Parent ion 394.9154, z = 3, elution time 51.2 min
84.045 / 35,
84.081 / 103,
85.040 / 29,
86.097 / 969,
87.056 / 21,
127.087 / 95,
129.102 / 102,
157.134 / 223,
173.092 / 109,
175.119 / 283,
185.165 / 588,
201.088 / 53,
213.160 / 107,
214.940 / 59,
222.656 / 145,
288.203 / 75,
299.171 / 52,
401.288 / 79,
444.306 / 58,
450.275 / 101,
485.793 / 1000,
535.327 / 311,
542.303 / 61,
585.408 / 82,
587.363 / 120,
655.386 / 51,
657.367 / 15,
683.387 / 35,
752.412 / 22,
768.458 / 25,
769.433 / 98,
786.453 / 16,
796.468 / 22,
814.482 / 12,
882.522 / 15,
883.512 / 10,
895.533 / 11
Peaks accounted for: [(175.119, "y1 +R"), (288.203, "y2 +I"), (444.306, "y3 +R"), (222.656, "y3++"), (786.453, "y6 +NLD"), (450.275, "y7++ +L"), (485.793, "y8++ +A"), (535.327, "y9++ +V"), (213.160, "b2 +LV"), (895.533, "b8"), (542.303, "y4-NH3"), (655.386, "y5-NH3"), (769.433, "y6-NH3"), (882.522, "y7-NH3"), (185.165, "a2"), (299.171, "ALN internal"), (86.097, "immonium L/I"), (87.056, "immonium N")]
Rank 1: LVALNLDRIR
ID confidence: very strong
PTMs: none; Elemental formula: C52H95N17O14; Theoretical neutral mass: 1181.7244 Da; Mass error: -0.1 ppm; Species: Mus musculus; Residues whose order the peaks leave open: N5-D7

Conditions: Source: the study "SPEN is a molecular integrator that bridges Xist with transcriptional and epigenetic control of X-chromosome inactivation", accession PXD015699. The biological source of the sample is Mus musculus. The sample: material: nuclear extract; extract: GFP-trap immunoprecipitate. Proteolysis was carried out with trypsin. Instrument = Q Exactive HF-X; fragmentation = HCD.